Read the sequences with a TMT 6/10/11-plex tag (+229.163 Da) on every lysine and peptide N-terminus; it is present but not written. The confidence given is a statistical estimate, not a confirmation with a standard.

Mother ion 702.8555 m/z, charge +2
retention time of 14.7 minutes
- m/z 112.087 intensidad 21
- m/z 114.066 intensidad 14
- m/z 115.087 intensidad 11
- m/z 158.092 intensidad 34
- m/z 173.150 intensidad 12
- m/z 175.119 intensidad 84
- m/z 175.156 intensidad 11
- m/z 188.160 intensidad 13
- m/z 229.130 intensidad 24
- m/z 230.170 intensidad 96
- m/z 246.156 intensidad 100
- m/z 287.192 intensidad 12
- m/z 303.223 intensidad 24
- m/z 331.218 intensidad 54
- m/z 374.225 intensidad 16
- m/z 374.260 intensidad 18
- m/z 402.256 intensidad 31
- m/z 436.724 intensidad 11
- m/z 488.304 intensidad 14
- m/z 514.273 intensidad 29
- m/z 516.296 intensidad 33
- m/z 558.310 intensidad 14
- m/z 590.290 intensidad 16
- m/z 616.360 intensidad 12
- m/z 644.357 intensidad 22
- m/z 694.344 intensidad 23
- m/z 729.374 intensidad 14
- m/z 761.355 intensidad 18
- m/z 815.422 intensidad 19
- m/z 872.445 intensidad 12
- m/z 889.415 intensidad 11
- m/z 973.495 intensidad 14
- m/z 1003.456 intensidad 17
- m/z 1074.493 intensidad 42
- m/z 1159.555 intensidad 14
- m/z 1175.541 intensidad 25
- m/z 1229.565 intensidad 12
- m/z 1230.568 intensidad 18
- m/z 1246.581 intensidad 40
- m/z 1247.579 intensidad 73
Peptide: TANQGNGTGEAR (high)
Modifications: only the fixed ones
Formula: C52[13C]4H94N19[15N]O22
Theoretical neutral mass: 1403.6956 Da
Matched intensity: 70%
Protein match: E3 ubiquitin-protein ligase HECTD3 (HECTD3, Q5T447)
Measured neutral mass: 1403.696 Da
Fragment matches: 112.09 (R-NH3 immonium) | 158.09 (y1-NH3) | 175.12 (y1) | 229.13 (y2-NH3) | 230.17 (cleaved tag) | 246.16 (y2) | 303.22 (a1) | 331.22 (b1) | 374.26 (a2) | 402.26 (b2) | 488.30 (a3) | 516.30 (b3) | 590.29 (y6) | 616.36 (a4) | 644.36 (b4) | 694.34 (p-NH3^2+) | 761.36 (y8) | 815.42 (b6) | 872.45 (b7) | 889.42 (y9) | 973.50 (b8) | 1003.46 (y10) | 1074.49 (y11) | 1159.56 (b10)

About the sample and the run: The sample was obtained from Homo sapiens. FASP trypsin digestion, 6-plex TMT labelling, HPLC peptide fractionation, TiO2 phosphopeptide enrichment; nano-LC (EASY-nLC 1000) C18 gradient with formic acid/acetonitrile, Orbitrap Exploris 480, DDA top-15 HCD. The proteins were cleaved with trypsin. These are HCD spectra.